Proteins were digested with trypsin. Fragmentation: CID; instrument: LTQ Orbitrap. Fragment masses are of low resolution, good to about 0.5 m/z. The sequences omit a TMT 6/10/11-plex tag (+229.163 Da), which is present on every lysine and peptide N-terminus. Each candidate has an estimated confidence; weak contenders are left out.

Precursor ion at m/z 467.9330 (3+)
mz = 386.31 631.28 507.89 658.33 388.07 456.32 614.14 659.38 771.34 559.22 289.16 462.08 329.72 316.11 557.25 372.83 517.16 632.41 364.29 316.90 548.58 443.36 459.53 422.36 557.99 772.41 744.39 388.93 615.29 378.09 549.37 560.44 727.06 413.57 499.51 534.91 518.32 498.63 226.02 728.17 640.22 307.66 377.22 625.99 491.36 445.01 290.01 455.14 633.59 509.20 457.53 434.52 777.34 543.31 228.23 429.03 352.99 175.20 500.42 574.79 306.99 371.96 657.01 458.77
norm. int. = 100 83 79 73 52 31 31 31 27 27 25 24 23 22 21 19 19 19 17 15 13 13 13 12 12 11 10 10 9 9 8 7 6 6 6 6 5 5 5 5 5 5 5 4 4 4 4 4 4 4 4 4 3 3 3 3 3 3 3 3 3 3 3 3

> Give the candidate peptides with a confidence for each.
* SLEVLNEVNR - secure

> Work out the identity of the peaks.
388.07 (y3) | 517.16 (y4) | 631.28 (y5) | 316.11 (y5 2+) | 744.39 (y6) | 372.83 (y6 2+) | 422.36 (y7 2+) | 543.31 (y9 2+) | 559.22 (b3) | 658.33 (b4) | 771.34 (b5) | 386.31 (b5 2+) | 443.36 (b6 2+) | 507.89 (b7 2+) | 557.25 (b8 2+) | 614.14 (b9 2+) | 289.16 (y2 or a1) | 462.08 (prec-H2O 3+) | 388.93 (y3 13C) | 518.32 (y4 13C) | 632.41 (y5 13C) | 659.38 (b4 13C) | 772.41 (b5 13C)

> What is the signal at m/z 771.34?
m/z 771.34 represents b5, namely the first 5 residues (SLEVL), charge 1+.

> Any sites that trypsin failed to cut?
No missed cleavages.